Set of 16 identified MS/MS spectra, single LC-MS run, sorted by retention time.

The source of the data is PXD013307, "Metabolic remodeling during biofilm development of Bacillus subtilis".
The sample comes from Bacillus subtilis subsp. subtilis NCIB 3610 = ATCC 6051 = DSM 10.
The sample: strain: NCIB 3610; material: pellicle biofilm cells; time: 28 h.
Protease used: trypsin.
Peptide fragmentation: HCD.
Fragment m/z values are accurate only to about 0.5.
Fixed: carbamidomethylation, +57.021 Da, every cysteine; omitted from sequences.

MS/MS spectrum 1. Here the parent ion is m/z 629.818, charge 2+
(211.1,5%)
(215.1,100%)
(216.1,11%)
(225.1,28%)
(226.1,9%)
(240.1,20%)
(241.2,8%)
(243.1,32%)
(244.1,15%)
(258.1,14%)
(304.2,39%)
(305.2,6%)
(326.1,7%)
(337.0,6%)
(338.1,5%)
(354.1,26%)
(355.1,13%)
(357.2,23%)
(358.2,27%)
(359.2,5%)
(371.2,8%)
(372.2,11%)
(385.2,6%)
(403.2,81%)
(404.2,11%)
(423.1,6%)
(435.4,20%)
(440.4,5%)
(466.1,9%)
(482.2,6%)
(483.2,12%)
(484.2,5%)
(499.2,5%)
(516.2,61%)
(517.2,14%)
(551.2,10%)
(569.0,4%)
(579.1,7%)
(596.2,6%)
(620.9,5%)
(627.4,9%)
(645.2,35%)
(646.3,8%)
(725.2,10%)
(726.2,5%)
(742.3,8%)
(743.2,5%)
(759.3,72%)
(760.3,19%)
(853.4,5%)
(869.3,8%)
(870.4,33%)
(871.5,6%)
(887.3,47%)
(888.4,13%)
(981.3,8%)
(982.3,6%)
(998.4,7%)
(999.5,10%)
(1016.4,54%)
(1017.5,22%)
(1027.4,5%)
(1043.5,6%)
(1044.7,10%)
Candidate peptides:
- ELEQNEIVER (0.99)
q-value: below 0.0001
Protein match: HTH-type transcriptional regulator YodB (yodB, O34844)
Taxon: Bacillus subtilis
Explained peaks: a2 = 215.1, b2-H2O = 225.1, b2 = 243.1, y2 = 304.2, b3-H2O = 354.1, b3 = 372.2, y3 = 403.2, y3+i = 404.2, b4-H2O = 482.2, b4-NH3 = 483.2, b4-NH3+i = 484.2, y4-NH3 = 499.2, y4 = 516.2, y4+i = 517.2, b5-H2O = 596.2, p-H2O(2+) = 620.9, y5 = 645.2, y5+i = 646.3, b6-H2O = 725.2, y6-NH3 = 742.3, y6 = 759.3, y6+i = 760.3, y7 = 887.3, y7+i = 888.4, y8-H2O = 998.4, y8 = 1016.4, y8+i = 1017.5

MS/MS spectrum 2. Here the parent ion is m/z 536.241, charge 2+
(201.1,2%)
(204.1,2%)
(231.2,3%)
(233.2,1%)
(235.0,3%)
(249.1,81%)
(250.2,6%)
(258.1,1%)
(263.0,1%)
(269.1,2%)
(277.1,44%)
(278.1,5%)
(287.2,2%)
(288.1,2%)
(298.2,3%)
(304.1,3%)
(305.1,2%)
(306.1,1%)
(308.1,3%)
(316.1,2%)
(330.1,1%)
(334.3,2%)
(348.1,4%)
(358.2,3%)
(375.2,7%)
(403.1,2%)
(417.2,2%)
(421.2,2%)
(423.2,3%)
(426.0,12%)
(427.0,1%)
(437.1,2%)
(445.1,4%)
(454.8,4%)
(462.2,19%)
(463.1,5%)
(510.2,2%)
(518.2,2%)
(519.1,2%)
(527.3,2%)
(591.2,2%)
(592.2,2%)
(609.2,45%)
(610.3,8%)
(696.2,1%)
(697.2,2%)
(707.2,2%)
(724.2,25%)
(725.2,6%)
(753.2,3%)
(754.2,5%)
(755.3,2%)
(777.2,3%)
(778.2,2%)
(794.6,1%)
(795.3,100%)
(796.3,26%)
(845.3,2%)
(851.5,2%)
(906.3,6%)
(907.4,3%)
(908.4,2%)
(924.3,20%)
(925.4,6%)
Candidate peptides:
- FEADFSAER (0.99)
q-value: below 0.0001
Protein match: Putative aspartate aminotransferase YhdR (yhdR, O07587)
Taxon: Bacillus subtilis
Explained peaks: a2 = 249.1, b2 = 277.1, y2-NH3 = 287.2, y2 = 304.1, b3 = 348.1, y3-NH3 = 358.2, y3 = 375.2, y4 = 462.2, p-H2O(2+) = 527.3, y5 = 609.2, y6 = 724.2, y6+i = 725.2, y7 = 795.3, y7+i = 796.3, y8-H2O = 906.3, y8 = 924.3, y8+i = 925.4

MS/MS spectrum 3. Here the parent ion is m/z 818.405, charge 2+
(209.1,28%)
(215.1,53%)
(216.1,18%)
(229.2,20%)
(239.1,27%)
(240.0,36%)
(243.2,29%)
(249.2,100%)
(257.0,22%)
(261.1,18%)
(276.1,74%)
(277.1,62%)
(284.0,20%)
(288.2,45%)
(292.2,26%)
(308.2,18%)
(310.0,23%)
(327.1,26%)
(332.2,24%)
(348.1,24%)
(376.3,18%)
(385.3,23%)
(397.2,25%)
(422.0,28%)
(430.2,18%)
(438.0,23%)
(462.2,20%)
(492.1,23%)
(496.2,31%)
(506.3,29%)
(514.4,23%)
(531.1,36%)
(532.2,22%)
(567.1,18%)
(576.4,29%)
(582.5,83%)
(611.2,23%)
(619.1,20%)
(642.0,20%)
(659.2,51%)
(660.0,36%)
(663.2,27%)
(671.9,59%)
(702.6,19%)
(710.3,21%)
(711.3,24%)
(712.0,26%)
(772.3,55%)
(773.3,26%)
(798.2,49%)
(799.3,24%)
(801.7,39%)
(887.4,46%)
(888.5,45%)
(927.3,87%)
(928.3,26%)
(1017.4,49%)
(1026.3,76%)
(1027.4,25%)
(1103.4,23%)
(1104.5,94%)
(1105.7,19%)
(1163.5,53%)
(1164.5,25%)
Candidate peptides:
- LYQQSEDIQNELR (0.99)
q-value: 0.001
Protein match: Sporulation protein YpeB (ypeB, P38490)
Taxon: Bacillus subtilis
Explained peaks: a2 = 249.2, y2 = 288.2, y4 = 531.1, y5 = 659.2, y6 = 772.3, y6+i = 773.3, y7 = 887.4, y9 = 1103.4

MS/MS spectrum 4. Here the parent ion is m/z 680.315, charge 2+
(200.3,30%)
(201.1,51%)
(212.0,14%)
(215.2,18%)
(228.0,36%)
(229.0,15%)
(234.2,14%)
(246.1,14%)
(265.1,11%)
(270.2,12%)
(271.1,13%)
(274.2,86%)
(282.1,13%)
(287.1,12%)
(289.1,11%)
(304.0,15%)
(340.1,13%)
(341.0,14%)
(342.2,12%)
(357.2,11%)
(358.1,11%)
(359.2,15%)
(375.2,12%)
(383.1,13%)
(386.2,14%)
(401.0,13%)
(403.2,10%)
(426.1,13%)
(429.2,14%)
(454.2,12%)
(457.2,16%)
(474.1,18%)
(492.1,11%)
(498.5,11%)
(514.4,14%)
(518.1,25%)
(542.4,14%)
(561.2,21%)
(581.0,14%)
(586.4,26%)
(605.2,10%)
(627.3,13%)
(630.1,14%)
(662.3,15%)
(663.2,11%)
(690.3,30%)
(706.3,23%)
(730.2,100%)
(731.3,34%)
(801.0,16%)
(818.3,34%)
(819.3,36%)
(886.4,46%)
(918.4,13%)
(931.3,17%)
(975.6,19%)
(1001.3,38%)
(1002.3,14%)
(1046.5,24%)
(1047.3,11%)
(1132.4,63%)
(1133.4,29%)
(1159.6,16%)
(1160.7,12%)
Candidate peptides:
- NIMDGVPDEDVR (0.99)
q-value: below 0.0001
Protein match: Putative uncharacterized protein YvcB (yvcB, O06966)
Taxon: Bacillus subtilis
Explained peaks: b2 = 228.0, y2 = 274.2, b3-H2O = 341.0, b3 = 359.2, b4-NH3 = 457.2, b4 = 474.1, y4 = 518.1, b6 = 630.1, y6 = 730.2, y6+i = 731.3, y8 = 886.4, y9 = 1001.3, y9+i = 1002.3, y10 = 1132.4, y10+i = 1133.4

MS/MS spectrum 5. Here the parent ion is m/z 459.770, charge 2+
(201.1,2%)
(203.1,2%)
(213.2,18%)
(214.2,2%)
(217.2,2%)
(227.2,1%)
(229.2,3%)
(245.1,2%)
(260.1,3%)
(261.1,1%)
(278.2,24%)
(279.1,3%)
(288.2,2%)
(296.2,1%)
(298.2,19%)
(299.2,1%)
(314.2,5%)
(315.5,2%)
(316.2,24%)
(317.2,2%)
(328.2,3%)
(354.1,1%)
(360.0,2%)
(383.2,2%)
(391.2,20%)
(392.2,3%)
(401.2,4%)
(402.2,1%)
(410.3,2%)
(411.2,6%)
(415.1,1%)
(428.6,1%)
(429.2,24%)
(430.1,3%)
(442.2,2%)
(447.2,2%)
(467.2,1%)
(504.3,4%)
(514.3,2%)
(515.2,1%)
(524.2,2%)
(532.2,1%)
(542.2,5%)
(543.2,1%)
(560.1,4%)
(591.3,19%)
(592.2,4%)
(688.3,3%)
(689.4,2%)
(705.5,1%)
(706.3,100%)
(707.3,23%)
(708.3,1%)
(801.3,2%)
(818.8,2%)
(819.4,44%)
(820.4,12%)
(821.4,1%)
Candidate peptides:
- VLDSILMK (0.99)
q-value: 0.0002
Protein match: Signal transduction histidine-protein kinase/phosphatase DegS (degS, P13799)
Taxon: Bacillus subtilis
Explained peaks: b2 = 213.2, y2-H2O = 260.1, y2 = 278.2, b3 = 328.2, y3 = 391.2, y3+i = 392.2, y7-H2O(2+) = 401.2, y4 = 504.3, y5 = 591.3, y5+i = 592.2, y6-H2O = 688.3, y6 = 706.3, y6+i = 707.3, y7 = 819.4, y7+i = 820.4

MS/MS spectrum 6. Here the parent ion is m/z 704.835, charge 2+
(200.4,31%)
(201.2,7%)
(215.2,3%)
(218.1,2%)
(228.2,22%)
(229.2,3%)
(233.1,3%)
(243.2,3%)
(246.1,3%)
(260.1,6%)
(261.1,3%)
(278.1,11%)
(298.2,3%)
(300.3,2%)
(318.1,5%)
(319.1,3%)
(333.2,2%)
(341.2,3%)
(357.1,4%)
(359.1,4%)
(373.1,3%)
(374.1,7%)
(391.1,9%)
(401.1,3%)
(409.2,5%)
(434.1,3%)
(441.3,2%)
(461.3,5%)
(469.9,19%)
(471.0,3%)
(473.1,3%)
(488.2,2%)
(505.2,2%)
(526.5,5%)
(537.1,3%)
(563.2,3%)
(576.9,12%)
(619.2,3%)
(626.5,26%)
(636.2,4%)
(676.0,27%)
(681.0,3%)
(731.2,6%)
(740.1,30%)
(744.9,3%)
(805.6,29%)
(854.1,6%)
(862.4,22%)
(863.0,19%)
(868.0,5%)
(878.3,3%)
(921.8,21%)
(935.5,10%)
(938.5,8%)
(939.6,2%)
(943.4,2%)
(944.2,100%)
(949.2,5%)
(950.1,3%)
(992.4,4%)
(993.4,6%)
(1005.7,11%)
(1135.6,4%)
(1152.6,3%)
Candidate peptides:
- GMEVGMIEQTWK (0.90)
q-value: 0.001
Protein match: Sporulation kinase A (kinA, P16497)
Taxon: Bacillus subtilis
Explained peaks: b3 = 318.1, y2 = 333.2, y7 = 935.5, y8 = 992.4

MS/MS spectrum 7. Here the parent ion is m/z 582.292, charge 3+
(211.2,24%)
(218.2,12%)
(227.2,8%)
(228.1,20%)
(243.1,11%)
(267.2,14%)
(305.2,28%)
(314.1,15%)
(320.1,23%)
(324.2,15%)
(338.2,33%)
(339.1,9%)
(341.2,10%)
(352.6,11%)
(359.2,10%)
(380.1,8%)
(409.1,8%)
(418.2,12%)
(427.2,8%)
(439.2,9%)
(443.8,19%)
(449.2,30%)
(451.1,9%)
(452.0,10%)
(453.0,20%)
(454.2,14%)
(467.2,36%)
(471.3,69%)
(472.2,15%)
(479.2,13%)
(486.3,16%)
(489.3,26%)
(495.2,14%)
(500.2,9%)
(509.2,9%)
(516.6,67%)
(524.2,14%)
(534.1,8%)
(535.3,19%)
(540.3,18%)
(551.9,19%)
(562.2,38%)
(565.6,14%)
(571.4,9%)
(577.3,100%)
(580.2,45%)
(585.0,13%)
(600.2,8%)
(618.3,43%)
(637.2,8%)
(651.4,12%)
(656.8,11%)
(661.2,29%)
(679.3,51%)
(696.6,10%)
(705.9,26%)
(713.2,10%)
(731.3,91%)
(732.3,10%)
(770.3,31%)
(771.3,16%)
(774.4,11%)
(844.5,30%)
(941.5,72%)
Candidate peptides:
- LISSALYNLGNCYEK (0.90)
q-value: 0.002
Protein match: Response regulator aspartate phosphatase A (rapA, Q00828)
Taxon: Bacillus subtilis
Explained peaks: b2 = 227.2, b3 = 314.1, y3 = 439.2, b10(2+) = 516.6, y5 = 713.2, y6 = 770.3, y6+i = 771.3

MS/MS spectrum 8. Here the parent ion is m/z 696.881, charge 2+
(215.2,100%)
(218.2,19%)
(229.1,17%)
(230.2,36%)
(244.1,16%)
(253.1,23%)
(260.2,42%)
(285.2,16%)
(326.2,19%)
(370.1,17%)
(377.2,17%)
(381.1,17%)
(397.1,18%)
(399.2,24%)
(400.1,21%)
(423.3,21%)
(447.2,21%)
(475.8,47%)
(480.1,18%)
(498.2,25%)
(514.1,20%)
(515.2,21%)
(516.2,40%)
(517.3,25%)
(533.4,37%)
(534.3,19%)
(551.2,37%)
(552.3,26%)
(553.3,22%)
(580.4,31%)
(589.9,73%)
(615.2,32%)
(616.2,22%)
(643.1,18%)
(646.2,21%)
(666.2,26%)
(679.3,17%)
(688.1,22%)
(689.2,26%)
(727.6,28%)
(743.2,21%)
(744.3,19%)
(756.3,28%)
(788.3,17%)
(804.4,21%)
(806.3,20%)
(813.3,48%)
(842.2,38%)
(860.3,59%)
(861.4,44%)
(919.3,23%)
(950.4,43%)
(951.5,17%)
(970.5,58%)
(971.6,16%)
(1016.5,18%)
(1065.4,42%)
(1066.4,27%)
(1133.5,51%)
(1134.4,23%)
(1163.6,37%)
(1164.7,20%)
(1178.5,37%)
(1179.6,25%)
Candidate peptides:
- TKFDLVLENWK (0.90)
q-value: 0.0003
Protein match: PemK domain protein (zpaH, S5E0Y1)
Taxon: Bacillus subtilis
Explained peaks: b2 = 230.2, b3 = 377.2, y3 = 447.2, p-H2O(2+) = 688.1, y5 = 689.2, y6 = 788.3, y8 = 1016.5, y9 = 1163.6, y9+i = 1164.7

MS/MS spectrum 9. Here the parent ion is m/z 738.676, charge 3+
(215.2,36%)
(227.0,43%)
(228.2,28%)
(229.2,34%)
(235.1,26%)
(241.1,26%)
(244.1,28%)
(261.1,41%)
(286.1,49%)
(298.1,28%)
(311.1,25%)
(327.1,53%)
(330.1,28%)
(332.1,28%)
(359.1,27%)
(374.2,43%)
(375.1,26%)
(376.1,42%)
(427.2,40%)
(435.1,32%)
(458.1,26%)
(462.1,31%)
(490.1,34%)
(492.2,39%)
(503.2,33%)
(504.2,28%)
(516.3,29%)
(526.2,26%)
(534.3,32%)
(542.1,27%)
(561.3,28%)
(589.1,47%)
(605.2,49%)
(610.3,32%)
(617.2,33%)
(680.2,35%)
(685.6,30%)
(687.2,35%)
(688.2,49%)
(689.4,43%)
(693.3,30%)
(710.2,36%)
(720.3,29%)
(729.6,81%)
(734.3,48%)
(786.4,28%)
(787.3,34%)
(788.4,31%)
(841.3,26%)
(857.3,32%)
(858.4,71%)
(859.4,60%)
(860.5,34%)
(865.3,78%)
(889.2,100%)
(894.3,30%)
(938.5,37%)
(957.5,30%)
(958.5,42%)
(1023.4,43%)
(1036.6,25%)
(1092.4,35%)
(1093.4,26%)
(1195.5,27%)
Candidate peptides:
- ATMMVPNDYVGAVMELCQGK (0.99)
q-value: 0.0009
Protein match: Elongation factor 4 (lepA, P37949)
Taxon: Bacillus subtilis
Explained peaks: y3 = 332.1, b4 = 435.1, y4 = 492.2, b5-H2O = 516.3, b5 = 534.3, y5 = 605.2, y6 = 734.3, y15(2+) = 841.3, y7 = 865.3, b9 = 1023.4, y10 = 1092.4, y10+i = 1093.4

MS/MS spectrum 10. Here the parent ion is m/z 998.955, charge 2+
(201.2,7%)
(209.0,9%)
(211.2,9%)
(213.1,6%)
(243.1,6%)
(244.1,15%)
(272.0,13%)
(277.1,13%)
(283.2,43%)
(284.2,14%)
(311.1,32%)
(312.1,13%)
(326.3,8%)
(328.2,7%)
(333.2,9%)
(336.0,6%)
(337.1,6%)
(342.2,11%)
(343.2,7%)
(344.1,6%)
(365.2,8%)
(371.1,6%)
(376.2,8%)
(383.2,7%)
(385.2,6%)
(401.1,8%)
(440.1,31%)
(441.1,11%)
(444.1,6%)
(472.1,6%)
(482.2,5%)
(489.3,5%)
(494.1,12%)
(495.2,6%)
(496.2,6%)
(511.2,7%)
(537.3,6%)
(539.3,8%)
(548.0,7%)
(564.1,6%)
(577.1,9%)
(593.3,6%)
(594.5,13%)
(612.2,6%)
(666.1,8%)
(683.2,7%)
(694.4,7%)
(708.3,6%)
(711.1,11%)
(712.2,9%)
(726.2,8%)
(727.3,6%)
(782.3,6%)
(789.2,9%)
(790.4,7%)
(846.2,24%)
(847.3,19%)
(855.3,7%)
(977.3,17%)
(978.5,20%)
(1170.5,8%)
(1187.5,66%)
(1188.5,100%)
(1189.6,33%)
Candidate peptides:
- YFEVDGVPIMGPDDEWK (0.99)
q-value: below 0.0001
Protein match: Alkaline phosphatase synthesis sensor protein PhoR (phoR, P23545)
Taxon: Bacillus subtilis
Explained peaks: a2 = 283.2, b2 = 311.1, y2 = 333.2, b3 = 440.1, b3+i = 441.1, y3-H2O = 444.1, y8(2+) = 489.3, a4 = 511.2, b4 = 539.3, y4 = 577.1, a6 = 683.2, b6 = 711.1, a7 = 782.3, y6 = 789.2, y7 = 846.2, y8 = 977.3, y10-NH3 = 1170.5, y10 = 1187.5

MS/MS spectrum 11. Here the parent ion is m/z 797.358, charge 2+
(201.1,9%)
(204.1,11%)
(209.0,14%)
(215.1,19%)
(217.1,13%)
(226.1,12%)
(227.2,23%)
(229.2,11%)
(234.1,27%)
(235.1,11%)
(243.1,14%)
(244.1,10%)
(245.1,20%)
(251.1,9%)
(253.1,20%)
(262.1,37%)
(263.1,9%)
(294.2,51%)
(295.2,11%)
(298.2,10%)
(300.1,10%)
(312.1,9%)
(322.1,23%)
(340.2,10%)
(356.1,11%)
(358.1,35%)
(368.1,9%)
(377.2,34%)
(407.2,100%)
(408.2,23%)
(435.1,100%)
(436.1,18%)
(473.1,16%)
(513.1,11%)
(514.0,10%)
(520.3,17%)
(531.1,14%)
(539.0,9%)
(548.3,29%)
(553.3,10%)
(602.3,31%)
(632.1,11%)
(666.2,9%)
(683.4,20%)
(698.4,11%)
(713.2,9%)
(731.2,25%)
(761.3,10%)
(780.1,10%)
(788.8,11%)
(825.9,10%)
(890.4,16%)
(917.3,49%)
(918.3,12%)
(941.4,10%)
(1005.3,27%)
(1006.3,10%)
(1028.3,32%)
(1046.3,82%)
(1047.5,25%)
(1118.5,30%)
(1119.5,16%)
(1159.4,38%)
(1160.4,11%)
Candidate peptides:
- [Gln->pyro-Glu]-QPILIEWEEDHDS (0.99)
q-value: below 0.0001
Protein match: 6-carboxyhexanoate--CoA ligase (bioW, P53559)
Taxon: Bacillus subtilis
Explained peaks: b2 = 209.0, a3 = 294.2, b3 = 322.1, y3 = 358.1, a4 = 407.2, b4 = 435.1, b4+i = 436.1, y4 = 473.1, a5 = 520.3, b5 = 548.3, y5 = 602.3, y6-H2O = 713.2, y6 = 731.2, y7 = 917.3, y7+i = 918.3, y8 = 1046.3, y8+i = 1047.5, y9 = 1159.4, y9+i = 1160.4

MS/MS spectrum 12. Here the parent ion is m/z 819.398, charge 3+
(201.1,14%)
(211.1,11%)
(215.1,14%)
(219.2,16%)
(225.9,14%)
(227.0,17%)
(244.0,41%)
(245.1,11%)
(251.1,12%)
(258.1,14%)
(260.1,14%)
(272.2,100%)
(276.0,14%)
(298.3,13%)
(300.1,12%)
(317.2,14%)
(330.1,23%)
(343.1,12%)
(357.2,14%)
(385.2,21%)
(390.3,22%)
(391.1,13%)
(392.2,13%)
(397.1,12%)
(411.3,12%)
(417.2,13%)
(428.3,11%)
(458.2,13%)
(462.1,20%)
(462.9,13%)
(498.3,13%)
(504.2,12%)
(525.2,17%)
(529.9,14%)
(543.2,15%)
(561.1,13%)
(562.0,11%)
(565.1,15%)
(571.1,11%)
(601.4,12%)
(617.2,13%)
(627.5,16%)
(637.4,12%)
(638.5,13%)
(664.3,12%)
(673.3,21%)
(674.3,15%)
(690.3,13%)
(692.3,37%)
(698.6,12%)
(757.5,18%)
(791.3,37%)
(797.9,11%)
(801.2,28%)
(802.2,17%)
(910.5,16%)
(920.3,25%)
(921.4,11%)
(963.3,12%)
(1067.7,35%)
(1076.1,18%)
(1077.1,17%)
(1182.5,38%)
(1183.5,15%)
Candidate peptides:
- YNDIREGDILEAFVM[Oxidation]QEIER (0.90)
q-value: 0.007
Protein match: Translation initiation factor IF-2 (infB, P17889)
Taxon: Bacillus subtilis
Explained peaks: y6(2+) = 411.3, y3 = 417.2, y5 = 674.3, b6 = 791.3, y7 = 920.3, y7+i = 921.4, b8 = 963.3, y8 or b18-H2O(2+) = 1067.7

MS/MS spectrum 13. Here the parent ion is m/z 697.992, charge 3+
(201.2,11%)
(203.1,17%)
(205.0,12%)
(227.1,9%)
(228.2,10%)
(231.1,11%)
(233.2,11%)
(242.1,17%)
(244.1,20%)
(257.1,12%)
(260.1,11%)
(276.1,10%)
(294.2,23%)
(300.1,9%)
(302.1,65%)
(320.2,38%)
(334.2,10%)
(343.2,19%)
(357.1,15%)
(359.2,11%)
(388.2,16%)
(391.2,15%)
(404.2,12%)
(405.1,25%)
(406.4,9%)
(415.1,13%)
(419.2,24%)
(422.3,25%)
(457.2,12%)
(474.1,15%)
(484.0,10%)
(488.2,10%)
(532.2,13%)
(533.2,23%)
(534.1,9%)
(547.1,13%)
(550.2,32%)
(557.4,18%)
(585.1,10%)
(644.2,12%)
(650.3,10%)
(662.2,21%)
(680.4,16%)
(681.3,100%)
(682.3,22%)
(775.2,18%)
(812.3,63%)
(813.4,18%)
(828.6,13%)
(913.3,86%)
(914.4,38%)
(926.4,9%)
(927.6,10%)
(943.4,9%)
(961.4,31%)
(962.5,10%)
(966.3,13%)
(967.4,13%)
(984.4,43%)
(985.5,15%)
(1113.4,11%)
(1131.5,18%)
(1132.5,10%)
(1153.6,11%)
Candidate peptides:
- STMVQDIGEFATMMQQFK (0.99)
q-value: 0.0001
Protein match: Uncharacterized HTH-type transcriptional regulator YbfP (ybfP, O31456)
Taxon: Bacillus subtilis
Explained peaks: y2-H2O or y4(2+) = 276.1, y2 = 294.2, b3-H2O = 302.1, b3 = 320.2, y3-H2O = 404.2, b4 = 419.2, y3 = 422.3, y7(2+) = 457.2, y4-H2O = 532.2, y4-NH3 = 533.2, y4-NH3+i = 534.1, b5 = 547.1, y4 = 550.2, b6-H2O = 644.2, b6 = 662.2, y5 = 681.3, y5+i = 682.3, b7 = 775.2, y6 = 812.3, y6+i = 813.4, y7 = 913.3, y7+i = 914.4, b9-H2O or y16-H2O(2+) = 943.4, b9 = 961.4, b9+i = 962.5, y8-H2O = 966.3, y8-NH3 = 967.4, y8 = 984.4, y8+i = 985.5, y9 = 1131.5, y9+i = 1132.5

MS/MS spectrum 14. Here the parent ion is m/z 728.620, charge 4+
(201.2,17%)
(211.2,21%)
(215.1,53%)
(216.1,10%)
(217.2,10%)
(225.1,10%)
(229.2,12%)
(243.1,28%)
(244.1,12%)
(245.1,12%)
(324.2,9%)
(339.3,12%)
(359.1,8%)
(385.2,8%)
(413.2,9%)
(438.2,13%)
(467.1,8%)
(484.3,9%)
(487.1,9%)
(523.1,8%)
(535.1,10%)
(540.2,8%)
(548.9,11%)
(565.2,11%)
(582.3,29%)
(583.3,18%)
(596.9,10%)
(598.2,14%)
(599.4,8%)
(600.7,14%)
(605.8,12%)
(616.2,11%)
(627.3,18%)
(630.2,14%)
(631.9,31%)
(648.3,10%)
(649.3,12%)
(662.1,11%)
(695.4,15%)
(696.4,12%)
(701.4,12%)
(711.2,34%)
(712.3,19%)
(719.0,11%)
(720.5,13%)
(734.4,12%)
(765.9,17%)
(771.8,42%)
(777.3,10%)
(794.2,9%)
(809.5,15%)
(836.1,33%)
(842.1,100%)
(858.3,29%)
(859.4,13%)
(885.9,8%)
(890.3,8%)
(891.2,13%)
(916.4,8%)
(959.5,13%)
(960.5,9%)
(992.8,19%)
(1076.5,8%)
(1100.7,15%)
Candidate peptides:
- ELFPILSEHMYDIINHTYLPFYR (0.99)
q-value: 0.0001
Protein match: Uncharacterized phosphotransferase YvkC (yvkC, O34796)
Taxon: Bacillus subtilis
Explained peaks: a2 = 215.1, b2-H2O = 225.1, b2 = 243.1, y3-H2O = 467.1, y8(2+) = 548.9, y4 = 582.3, y9(2+) = 605.8, y5 = 695.4, y11(2+) = 719.0, y7 = 959.5, y7+i = 960.5

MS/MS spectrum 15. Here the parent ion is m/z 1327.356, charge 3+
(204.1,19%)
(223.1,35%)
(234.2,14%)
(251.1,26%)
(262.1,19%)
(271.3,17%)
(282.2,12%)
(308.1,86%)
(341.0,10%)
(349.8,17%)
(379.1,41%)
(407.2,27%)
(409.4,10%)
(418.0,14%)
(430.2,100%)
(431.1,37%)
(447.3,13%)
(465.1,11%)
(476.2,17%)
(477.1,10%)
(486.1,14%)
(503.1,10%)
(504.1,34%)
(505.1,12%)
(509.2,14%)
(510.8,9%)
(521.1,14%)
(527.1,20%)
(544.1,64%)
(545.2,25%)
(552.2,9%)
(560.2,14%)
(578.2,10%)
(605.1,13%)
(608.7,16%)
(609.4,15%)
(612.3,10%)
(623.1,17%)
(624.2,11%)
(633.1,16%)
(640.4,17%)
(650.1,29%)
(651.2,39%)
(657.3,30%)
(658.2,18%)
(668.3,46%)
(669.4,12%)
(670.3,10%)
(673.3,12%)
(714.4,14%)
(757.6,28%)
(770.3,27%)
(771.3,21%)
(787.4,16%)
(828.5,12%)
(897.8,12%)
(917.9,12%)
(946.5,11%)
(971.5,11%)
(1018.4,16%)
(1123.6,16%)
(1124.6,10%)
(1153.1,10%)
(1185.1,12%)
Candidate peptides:
- SYGVNFPVVLDTDRQVLDAYDVSPLPTTFLINPEGK (0.90)
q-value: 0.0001
Protein match: Thiol-disulfide oxidoreductase ResA (resA, P35160)
Taxon: Bacillus subtilis
Explained peaks: y2 = 204.1, a2 = 223.1, b2 = 251.1, b3 = 308.1, a4 = 379.1, b4 = 407.2, y4 = 430.2, y4+i = 431.1, b5-H2O = 503.1, b5-NH3 = 504.1, b5-NH3+i = 505.1, b5 = 521.1, y5 = 544.1, y5+i = 545.2, b6-NH3 = 651.2, y6 = 657.3, b6 = 668.3, b6+i = 669.4, y7 = 770.3, b9-NH3 or y17(2+) = 946.5, y9 = 1018.4

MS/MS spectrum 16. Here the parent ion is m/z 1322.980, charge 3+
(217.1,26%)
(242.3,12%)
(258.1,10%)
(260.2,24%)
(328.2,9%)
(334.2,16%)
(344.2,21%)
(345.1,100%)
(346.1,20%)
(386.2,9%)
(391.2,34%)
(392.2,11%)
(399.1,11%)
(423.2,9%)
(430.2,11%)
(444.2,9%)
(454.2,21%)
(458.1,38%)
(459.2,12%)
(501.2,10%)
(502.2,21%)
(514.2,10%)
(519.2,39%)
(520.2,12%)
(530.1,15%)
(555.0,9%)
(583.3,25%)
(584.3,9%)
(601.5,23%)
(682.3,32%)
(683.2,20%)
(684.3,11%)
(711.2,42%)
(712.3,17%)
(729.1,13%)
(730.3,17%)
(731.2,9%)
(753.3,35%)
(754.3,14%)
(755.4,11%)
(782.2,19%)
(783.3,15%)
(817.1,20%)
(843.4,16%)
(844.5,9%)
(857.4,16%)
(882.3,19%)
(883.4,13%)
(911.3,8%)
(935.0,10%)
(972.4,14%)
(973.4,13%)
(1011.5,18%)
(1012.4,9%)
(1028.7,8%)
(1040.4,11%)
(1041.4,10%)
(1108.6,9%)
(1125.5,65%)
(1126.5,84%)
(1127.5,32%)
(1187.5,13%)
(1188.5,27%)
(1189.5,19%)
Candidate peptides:
- SEQLPGVAEEFLETDAPVFWAQQGLVNEEAYQMLK (0.99)
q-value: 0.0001
Protein match: Uncharacterized protein YneT (yneT, Q45065)
Taxon: Bacillus subtilis
Explained peaks: b2 = 217.1, y2 or y4(2+) = 260.2, b3 = 345.1, y3 = 391.2, y3+i = 392.2, a4 = 430.2, b4 = 458.1, b4+i = 459.2, y4-H2O = 501.2, y4-NH3 = 502.2, y4 = 519.2, y4+i = 520.2, y5 = 682.3, b7 = 711.2, b7+i = 712.3, y6 = 753.3, y6+i = 754.3, y7 = 882.3, y7+i = 883.4, b9 = 911.3, y8 = 1011.5, y8+i = 1012.4, b10 = 1040.4, y9 = 1125.5, y19(2+) = 1126.5, b11 = 1187.5